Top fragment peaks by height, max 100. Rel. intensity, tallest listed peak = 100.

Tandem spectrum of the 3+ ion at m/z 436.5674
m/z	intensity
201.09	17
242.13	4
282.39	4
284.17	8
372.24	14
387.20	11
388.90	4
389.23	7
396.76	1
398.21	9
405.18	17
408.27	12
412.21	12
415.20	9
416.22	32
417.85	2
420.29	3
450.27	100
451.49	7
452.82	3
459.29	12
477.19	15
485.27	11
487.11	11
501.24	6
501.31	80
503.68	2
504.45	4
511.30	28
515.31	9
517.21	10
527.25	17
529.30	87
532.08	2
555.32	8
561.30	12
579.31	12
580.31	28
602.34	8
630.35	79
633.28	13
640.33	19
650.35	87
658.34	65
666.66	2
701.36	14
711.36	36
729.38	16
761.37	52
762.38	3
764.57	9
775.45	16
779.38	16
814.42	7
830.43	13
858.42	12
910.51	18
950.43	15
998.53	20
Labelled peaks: 450.27 y4, 579.31 y5, 650.35 y6, 779.38 y7, 416.22 b4, 529.30 b5, 658.34 b6, 729.38 b7, 858.42 b8, 561.30 y5-18, 761.37 y7-18, 398.21 b4-18, 511.30 b5-18, 640.33 b6-18, 711.36 b7-18, 501.31 a5, 630.35 a6, 477.19 EAEF internal
Potential peptides:
- TRASLEAEFGVK, probability 0.90
Calculated mass: 1306.6881 Da | Share of listed intensity explained: 66% | Order not shown by the fragments: T1-S4, F9-K12

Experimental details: Proteolysis: trypsin. Instrument: timsTOF Pro.